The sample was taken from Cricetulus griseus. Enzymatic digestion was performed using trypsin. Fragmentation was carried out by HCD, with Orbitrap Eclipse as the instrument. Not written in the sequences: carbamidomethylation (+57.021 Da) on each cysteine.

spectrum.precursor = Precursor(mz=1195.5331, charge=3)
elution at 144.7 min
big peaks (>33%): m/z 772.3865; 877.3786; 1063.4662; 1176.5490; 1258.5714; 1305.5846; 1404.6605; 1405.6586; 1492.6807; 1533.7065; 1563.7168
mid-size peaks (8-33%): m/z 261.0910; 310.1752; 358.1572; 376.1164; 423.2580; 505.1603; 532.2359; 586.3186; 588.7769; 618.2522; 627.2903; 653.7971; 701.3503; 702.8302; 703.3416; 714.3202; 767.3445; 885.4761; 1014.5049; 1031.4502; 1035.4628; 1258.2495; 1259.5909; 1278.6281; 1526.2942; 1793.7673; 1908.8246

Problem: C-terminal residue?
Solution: Lysine (K)

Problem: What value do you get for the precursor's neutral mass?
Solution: That works out to 3583.577 Da: (m/z − 1.00728) × 3.

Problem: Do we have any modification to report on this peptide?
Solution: Modifications to report: none.

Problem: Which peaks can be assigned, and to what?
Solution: 310.1752 = y2, 423.2580 = y3, 586.3186 = y4, 701.3503 = y5, 772.3865 = y6, 885.4761 = y7, 1014.5049 = y8, 1258.5714 = y10, 1405.6586 = y11, 703.3416 = y11++, 1492.6807 = y12, 1563.7168 = y13, 714.3202 = b6, 877.3786 = b7, 1063.4662 = b8, 532.2359 = b8++, 1176.5490 = b9, 588.7769 = b9++, 1305.5846 = b10, 1404.6605 = b11, 702.8302 = b11++, 1533.7065 = b12, 767.3445 = b12++, 1793.7673 = b14, 1908.8246 = b15, 1035.4628 = a8, 261.0910 = internal EM, 376.1164 = internal MED, 505.1603 = internal EMED

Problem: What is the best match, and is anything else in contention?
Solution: HYNLGEYWIEVEMEDLASFDEELADYLYK (firm)

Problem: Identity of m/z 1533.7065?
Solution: The ion b12 gives the peak at m/z 1533.7065; it corresponds to the first 12 residues (HYNLGEYWIEVE), charge 1+.

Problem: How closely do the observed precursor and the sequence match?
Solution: With a calculated m/z of 1195.5412, the error comes to -6.8 ppm.

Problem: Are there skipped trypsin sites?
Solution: None present.